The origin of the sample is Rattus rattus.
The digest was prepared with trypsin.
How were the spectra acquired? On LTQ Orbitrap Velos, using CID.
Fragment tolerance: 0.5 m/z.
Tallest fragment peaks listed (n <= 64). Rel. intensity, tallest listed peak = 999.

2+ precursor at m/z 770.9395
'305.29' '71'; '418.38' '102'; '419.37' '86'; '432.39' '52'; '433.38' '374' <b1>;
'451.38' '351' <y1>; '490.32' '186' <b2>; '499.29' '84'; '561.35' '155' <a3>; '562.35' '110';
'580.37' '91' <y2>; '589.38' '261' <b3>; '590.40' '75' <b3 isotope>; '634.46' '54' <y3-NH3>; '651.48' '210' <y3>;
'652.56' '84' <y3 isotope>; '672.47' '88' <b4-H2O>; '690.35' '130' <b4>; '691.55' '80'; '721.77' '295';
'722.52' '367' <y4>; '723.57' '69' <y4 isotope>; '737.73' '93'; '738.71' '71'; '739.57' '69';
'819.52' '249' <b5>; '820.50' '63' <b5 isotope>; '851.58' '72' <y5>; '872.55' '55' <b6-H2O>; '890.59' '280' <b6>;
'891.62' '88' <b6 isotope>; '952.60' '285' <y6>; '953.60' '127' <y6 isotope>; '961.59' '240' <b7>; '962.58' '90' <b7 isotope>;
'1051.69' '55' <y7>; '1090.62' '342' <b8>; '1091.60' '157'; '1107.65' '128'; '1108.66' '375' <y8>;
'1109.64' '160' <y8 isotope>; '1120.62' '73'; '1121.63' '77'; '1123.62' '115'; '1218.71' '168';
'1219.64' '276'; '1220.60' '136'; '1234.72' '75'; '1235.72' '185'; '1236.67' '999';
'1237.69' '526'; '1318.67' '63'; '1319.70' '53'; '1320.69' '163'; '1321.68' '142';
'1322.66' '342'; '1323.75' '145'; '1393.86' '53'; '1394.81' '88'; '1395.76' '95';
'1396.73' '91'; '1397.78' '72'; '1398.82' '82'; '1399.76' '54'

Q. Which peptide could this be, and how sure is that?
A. [+304.2054]-QGVTEAAEK[+304.2054]
P(correct): 99%

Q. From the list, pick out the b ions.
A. b1, b2, b3, b4, b5, b6, b7 and b8.